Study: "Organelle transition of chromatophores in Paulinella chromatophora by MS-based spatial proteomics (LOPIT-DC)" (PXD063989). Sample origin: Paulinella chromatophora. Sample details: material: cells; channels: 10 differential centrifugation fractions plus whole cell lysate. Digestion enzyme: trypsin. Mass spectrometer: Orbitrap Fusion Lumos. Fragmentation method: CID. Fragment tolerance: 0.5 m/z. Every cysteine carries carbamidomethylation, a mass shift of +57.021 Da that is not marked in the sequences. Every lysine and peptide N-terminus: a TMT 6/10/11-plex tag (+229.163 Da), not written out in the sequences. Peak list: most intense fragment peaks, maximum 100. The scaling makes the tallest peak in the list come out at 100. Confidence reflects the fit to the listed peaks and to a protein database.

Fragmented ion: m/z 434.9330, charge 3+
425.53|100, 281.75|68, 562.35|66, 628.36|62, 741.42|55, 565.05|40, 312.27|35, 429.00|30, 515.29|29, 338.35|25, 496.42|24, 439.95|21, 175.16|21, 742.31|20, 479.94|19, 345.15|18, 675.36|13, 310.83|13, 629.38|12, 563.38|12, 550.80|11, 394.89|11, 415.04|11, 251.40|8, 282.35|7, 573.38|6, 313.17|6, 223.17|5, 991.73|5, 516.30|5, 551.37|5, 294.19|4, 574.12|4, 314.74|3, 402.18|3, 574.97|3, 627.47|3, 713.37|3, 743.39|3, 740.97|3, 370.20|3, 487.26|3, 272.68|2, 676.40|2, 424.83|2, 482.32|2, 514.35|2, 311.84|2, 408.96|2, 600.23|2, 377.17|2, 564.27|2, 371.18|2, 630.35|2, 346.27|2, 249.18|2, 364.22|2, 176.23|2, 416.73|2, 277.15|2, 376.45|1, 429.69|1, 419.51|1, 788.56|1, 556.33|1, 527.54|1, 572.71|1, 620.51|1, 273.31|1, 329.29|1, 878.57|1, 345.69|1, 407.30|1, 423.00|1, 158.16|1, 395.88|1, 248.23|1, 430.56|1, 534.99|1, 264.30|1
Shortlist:
- N[Deamidated]GILLHIHR: very high, 99%
PTMs: deamidation on N1
Formula: C56[13C]4H100N17[15N]O14
Calculated mass: 1301.7771 Da
Bonds covered: 8 of 8
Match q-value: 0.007
Annotation: y1 (175.16), y2 (312.27), y4 (562.35), y4++ (281.75), y5 (675.36), y5++ (338.35), y6++ (394.89), y8++ (479.94), b1 (345.15), b2 (402.18), b3 (515.29), b4 (628.36), b4++ (314.74), b5 (741.42), b6++ (439.95), b7 (991.73), b7++ (496.42), b8++ (565.05), y2-H2O (294.19), parent-H2O+++ (429.00), b3 isotope (516.30), y4 isotope (563.38), b4 isotope (629.38), y5 isotope (676.40), b5 isotope (742.31)